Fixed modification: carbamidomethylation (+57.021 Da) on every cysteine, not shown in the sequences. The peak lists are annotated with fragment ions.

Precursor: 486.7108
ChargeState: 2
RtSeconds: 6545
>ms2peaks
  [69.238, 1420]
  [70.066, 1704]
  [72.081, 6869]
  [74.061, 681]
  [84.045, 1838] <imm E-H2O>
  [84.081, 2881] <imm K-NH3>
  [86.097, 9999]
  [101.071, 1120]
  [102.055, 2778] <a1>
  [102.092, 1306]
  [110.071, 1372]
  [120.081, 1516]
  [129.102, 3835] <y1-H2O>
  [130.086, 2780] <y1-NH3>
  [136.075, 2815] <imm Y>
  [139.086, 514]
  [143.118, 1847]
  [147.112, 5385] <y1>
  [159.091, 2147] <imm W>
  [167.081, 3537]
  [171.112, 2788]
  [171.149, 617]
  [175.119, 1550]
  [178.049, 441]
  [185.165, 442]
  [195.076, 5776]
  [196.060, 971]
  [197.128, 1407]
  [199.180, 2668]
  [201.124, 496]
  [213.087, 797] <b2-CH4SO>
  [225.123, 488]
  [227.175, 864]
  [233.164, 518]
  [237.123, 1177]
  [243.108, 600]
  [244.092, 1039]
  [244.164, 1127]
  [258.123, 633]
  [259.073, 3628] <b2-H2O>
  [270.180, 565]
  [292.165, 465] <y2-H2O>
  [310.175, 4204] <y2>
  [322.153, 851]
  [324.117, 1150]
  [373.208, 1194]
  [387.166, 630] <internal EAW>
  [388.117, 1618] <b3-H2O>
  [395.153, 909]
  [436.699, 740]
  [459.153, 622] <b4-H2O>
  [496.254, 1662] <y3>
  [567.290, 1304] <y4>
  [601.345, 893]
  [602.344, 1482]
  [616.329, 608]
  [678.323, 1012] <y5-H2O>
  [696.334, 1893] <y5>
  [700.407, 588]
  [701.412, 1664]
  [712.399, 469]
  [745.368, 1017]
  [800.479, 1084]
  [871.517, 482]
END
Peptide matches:
  EM[Oxidation]EAWYK (prob. 0.99)
PTMs: oxidation on M2; Mass error: +1.2 ppm; Share of listed intensity explained: 38%; Backbone bonds with an ion: 5 of 6; Precursor neutral mass: 971.407 Da

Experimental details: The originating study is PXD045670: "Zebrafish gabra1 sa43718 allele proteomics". The sample under study is from Danio rerio. Conditions of this sample: material: whole brain homogenate. The protease used was trypsin. The peptides were measured on Q Exactive.